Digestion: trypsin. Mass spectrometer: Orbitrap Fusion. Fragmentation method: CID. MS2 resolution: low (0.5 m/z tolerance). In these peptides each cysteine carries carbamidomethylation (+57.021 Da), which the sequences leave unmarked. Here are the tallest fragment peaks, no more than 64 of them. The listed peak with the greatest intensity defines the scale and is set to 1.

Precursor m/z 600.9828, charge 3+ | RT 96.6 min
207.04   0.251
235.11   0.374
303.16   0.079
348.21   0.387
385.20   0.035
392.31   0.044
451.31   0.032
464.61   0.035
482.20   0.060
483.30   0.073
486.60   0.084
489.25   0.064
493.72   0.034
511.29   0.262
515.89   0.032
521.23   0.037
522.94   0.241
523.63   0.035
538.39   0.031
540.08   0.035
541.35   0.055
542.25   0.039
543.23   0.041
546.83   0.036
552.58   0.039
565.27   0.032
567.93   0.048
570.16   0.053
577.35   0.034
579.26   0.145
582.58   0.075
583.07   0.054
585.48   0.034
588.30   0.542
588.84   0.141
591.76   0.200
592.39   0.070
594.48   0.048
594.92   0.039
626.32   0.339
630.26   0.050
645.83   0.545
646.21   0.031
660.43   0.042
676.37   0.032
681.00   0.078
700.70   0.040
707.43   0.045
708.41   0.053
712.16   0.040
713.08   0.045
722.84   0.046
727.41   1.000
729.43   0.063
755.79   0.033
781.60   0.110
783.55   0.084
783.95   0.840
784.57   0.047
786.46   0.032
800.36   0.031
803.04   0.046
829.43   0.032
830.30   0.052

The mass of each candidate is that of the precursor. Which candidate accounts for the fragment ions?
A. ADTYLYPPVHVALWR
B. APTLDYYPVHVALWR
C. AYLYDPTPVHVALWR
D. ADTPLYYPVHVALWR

C. A count of matched b and y ions gives 6 for A, 3 for B, 13 for C and 5 for D.

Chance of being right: 99%
Fragment assignments:
mz,ion
207.04,a2
235.11,b2
348.21,b3
511.29,b4
522.94,y13 3+
579.26,b10 2+
588.30,y10 2+
626.32,b5
645.83,y11 2+
727.41,y12 2+
781.60,y6
783.95,y13 2+